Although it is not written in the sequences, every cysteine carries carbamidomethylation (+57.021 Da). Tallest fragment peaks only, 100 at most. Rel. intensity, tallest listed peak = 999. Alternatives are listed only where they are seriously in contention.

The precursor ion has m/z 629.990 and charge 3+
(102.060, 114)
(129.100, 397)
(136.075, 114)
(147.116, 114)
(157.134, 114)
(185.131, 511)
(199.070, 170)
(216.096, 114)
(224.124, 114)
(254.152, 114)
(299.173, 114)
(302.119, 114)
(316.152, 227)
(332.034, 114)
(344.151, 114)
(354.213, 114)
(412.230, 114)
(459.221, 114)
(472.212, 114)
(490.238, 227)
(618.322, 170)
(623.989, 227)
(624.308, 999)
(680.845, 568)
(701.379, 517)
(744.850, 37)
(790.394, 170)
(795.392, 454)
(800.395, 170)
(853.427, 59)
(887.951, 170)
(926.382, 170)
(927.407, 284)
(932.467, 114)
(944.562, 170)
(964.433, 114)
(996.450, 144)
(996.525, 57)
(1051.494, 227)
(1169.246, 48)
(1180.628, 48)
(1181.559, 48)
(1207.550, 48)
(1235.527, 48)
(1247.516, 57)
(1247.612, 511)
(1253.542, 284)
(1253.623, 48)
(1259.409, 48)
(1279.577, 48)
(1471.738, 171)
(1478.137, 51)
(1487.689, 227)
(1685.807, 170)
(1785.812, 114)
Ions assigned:
- 490.238: y4
- 790.394: y7 +GDK
- 964.433: y9 +SS
- 1051.494: y10 +S
- 1247.612: y12 +PV
- 624.308: y12^2
- 680.845: y13^2 +I
- 795.392: y15^2 +TQ
- 887.951: y17^2 +AN
- 185.131: b2 +IA
- 299.173: b3 +N
- 1471.738: y14-NH3
- 1685.807: y16-H2O
- 1253.623: b13-NH3
- 157.134: a2
- 623.989: precursor-H2O^3
Best match: IANTQIPVSSSGDKPMSR
Chance of being right: 0.99
Other candidates: n/a
Theoretical neutral mass: 1886.9520 Da | Explained intensity: 48% | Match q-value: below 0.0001

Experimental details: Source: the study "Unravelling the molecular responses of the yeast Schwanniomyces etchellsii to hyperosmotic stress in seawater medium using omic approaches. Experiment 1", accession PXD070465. The sample: organism: Schwanniomyces etchellsii; strain: CECT 11406; material: yeast cells. Digestion of the proteins employed trypsin. MS used: TripleTOF 6600+.